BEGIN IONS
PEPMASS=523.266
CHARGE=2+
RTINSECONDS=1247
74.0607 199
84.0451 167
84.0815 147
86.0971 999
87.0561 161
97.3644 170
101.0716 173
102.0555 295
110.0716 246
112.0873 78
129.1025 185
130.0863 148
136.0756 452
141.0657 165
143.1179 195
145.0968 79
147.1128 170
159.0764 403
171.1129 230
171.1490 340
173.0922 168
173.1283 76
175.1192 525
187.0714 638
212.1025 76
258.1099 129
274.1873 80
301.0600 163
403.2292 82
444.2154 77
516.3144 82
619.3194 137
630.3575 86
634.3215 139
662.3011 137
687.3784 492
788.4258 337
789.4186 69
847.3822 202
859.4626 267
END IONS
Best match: GEATGNLEVR, very strong, 99%
Mods: none; Calculated mass: 1044.5200 Da; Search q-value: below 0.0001; Source protein: Glucose-methanol-choline oxidoreductase (Pden_4710, A1BB77); Order not shown by the fragments: G1-E2
Labelled peaks: 86.10 (L/I immonium), 187.07 (b2), 175.12 (y1), 687.38 (y6), 159.08 (a2), 788.43 (y7), 102.06 (E immonium), 859.46 (y8), 74.06 (T immonium), 173.09 (internal AT), 84.05 (E-H2O immonium), 87.06 (N immonium), 258.11 (b3), 630.36 (y5), 516.31 (y4), 403.23 (y3), 274.19 (y2), 145.10 (internal AT-CO), 112.09 (R-NH3 immonium)

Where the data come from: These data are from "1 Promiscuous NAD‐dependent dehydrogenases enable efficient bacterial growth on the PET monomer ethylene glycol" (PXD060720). The biological source of the sample is Paracoccus denitrificans SD1. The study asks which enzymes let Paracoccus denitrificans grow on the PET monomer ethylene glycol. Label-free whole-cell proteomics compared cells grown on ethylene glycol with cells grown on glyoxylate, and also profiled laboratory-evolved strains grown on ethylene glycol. Sample details: material: cells. Digestion: trypsin. The instrument was Orbitrap Exploris 480, and the fragmentation method was HCD.